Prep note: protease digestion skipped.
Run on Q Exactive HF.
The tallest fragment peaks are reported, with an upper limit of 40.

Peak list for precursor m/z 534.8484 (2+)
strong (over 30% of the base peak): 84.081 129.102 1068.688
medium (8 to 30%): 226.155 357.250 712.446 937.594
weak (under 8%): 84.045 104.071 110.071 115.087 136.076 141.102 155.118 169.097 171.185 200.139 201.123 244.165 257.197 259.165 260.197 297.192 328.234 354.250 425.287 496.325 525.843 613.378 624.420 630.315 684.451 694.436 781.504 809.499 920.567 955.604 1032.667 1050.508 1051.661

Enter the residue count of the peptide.
9 residues.

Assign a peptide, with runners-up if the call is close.
- KAREKVPKL | near certain

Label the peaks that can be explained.
260.197 → y2 +KL
357.250 → y3 +P
200.139 → b2 +KA
613.378 → b5 +REK
712.446 → b6 +V
809.499 → b7 +P
937.594 → b8 +K
694.436 → b6-H2O
920.567 → b8-NH3
684.451 → a6
781.504 → a7
525.843 → parent-H2O^2
1068.688 → parent
84.045 → immonium E-H2O
84.081 → immonium K-NH3

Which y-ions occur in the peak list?
y2 and y3.

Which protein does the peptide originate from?
Caspase-8 (CASP8, Q14790, Homo sapiens), residues 246 to 254.